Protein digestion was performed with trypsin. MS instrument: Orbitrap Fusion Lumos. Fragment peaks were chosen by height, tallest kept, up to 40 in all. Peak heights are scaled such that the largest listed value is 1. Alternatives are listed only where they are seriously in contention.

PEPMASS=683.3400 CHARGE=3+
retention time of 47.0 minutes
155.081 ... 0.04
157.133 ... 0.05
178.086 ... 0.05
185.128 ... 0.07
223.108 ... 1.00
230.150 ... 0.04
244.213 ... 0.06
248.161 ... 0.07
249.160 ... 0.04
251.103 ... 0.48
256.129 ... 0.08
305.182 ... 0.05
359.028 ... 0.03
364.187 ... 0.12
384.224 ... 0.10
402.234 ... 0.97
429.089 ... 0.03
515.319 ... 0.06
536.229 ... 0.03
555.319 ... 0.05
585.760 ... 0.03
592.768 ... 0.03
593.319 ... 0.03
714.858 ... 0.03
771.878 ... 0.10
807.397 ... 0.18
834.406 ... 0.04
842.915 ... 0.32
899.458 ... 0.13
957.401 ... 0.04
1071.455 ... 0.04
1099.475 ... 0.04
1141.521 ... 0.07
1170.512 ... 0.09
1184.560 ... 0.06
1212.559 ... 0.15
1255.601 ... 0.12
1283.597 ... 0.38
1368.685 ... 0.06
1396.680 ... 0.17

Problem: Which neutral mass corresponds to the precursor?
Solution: Mass (neutral) 2046.998 Da, computed as (m/z − 1.00728) × 3.

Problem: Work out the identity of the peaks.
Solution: 248.161 y(2) +TK; 305.182 y(3) +G; 402.234 y(4) +P; 515.319 y(5) +I; 593.319 y(11)^2; 714.858 y(13)^2 +QD; 771.878 y(14)^2 +N; 807.397 y(15)^2 +A; 842.915 y(16)^2 +A; 899.458 y(17)^2 +I; 251.103 b(2) +SY; 364.187 b(3) +I; 230.150 y(2)-H2O; 384.224 y(4)-H2O; 249.160 y(5)-H2O^2; 834.406 y(16)-NH3^2; 223.108 a(2); 155.081 int. PG; 157.133 int. IA-CO; 185.128 int. IA; 256.129 int. PGT

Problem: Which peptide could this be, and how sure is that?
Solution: SYIAANQDDRADNVIPGTK (confidence 99%)